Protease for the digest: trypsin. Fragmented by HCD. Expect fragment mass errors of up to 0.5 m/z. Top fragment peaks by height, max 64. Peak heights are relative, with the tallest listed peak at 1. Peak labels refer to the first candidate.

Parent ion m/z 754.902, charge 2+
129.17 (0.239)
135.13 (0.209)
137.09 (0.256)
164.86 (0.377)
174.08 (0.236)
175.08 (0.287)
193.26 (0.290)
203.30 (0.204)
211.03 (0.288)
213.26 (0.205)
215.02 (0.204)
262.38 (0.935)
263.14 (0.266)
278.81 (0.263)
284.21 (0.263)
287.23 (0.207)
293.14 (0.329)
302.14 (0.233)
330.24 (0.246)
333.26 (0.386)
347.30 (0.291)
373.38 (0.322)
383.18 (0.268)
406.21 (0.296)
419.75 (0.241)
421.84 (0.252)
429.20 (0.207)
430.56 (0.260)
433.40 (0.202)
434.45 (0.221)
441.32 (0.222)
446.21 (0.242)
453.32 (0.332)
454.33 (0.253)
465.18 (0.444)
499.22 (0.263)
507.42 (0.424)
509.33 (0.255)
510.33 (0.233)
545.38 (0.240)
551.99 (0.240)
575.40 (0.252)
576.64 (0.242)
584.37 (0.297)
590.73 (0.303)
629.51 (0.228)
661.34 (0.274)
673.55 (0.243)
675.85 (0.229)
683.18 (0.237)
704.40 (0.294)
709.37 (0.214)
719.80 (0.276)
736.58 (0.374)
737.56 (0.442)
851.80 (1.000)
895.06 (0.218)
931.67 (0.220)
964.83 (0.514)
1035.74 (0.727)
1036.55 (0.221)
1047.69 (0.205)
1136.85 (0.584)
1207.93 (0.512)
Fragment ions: 175.08 = y1, 333.26 = y3, 575.40 = y5, 704.40 = y6, 851.80 = y7, 964.83 = y8, 1035.74 = y9, 1136.85 = y10, 1207.93 = y11, 661.34 = y12++, 302.14 = b3, 373.38 = b4, 545.38 = b6, 284.21 = b3-H2O, 1036.55 = y9 isotope
Interpretation: STLATALFEELSAR
Reliability: 99%
PTMs: none; Theoretical neutral mass: 1507.7882 Da; Matched intensity: 31%; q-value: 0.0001; Source protein: Adenylyl-sulfate kinase (cysC, P56861); Residues: 38-51; Organism: Deinococcus radiodurans; Stretches of unproven order: S1-T2, E10-L11, S12-A13